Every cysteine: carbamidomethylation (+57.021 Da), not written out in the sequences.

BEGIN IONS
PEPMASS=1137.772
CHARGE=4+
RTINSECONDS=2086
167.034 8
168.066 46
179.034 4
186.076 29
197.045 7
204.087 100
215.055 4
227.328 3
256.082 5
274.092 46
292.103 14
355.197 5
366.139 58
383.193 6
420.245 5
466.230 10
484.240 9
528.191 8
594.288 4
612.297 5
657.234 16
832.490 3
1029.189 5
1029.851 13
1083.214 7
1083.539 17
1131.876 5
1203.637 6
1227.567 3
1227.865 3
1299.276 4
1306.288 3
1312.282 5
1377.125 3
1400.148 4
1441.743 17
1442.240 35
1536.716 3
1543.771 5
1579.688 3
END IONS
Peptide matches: unidentified
Measured neutral mass: 4547.059 Da

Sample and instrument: Experimental condition: material: plasma. Cleaved with trypsin. The technique used to fragment the peptides was HCD.